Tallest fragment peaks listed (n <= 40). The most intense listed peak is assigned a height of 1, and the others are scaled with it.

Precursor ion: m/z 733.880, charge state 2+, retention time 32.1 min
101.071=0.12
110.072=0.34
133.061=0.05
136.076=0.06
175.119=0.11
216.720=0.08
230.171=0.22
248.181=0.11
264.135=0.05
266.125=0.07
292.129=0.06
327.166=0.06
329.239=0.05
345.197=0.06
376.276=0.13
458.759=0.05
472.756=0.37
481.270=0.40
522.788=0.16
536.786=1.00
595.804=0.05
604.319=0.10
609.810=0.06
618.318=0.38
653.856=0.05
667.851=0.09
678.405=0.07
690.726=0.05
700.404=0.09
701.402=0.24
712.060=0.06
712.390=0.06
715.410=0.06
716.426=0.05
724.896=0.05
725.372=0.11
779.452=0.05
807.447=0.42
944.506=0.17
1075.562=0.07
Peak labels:
536.786	b7^2
807.447	b5
618.318	b8^2
472.756	b6^2
110.072	imm(H)
230.171	intact tag
944.506	b6
101.071	imm(Q)
725.372	precursor-NH3^2
667.851	b9^2
678.405	b4
266.125	internal HQ
292.129	internal QY
136.076	imm(Y)
609.810	b8-NH3^2
329.239	b1
133.061	y1
264.135	internal QY-CO
779.452	a5
Top candidate: [TMT6plex]-VTTFEHQYVN
Est. probability: 0.99
Other possibilities: none in contention
PTMs: a TMT 6/10/11-plex tag on the N-terminus
Calculated monoisotopic mass: 1465.7404 Da
Share of listed intensity explained: 64%
Bond coverage: 7 of 9
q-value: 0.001
Protein's organism: Rattus norvegicus
Cleavage: one end was not made by the enzyme
Order not fixed by the main ion series: T2-F4

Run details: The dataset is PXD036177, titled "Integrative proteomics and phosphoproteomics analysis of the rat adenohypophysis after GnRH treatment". The origin of the sample is Rattus norvegicus. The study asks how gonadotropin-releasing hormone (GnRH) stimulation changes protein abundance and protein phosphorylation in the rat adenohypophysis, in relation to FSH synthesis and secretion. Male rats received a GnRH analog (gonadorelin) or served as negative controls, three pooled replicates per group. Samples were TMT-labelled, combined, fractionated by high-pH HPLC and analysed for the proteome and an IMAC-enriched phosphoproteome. Digest: trypsin. Instrument: Q Exactive HF; fragmentation: HCD.